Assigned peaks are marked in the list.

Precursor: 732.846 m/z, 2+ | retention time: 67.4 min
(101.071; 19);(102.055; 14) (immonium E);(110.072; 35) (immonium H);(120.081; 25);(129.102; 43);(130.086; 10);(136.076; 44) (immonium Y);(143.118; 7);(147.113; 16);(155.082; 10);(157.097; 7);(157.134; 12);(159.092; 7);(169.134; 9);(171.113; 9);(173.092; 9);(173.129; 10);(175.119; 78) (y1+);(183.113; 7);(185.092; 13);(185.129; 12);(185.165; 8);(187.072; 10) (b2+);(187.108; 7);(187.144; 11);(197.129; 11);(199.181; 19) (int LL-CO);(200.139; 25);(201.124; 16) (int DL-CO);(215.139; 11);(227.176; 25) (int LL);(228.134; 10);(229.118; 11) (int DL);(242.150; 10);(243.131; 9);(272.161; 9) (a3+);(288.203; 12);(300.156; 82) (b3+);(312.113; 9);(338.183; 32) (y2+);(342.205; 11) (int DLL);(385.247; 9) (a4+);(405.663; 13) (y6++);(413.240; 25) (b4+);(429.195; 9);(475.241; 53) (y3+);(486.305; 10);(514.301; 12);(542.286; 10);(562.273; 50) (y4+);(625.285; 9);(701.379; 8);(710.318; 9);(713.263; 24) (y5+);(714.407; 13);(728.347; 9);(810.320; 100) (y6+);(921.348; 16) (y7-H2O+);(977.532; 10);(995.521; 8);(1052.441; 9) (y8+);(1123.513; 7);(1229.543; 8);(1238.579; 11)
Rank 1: ADLLLEPC[Trioxidation]SHYR, 0.90
Bonds covered: 9 of 11 | From protein: Myosin-14 (MYH14, Q7Z406) | Protein positions: 317-328 | Taxon: Homo sapiens | Order not fixed by the main ion series: A1-D2, L5-E6

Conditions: The sample was prepared from Homo sapiens. Protein cleavage by trypsin. Measured on Q Exactive Plus (HCD).